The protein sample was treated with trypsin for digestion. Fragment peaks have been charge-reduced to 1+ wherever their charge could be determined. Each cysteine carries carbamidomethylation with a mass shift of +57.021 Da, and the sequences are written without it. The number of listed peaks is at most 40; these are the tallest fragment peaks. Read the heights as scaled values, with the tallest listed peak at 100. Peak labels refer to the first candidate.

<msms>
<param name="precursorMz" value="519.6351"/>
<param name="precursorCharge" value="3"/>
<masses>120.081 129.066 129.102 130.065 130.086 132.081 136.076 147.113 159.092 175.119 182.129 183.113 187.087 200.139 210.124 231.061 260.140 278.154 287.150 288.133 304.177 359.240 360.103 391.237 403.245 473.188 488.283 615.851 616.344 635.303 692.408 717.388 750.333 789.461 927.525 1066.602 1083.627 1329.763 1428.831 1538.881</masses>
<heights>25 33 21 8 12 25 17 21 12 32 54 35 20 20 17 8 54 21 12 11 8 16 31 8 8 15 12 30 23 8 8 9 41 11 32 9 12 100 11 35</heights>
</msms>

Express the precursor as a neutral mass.
The neutral mass is 1555.883 Da, from (m/z − 1.00728) × 3.

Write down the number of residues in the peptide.
13 residues in total.

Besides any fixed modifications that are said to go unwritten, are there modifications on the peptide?
No, there is none to report.

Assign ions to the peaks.
175.119 y1, 359.240 y3, 488.283 y4, 616.344 y5, 717.388 y6, 927.525 y8, 1083.627 y9, 615.851 y10^2, 1329.763 y11, 1428.831 y12, 1066.602 y9-NH3, 210.124 b2-H2O, 200.139 a2, 403.245 int. VFR, 120.081 imm(F)

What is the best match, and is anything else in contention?
1) QVVFRPLTQELAR (0.99)

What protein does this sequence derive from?
SFRICE_017058 (SFRICE_017058, A0A2H1VUS4, Spodoptera frugiperda), residues 35 to 47; number of other genes with the same peptide: 3.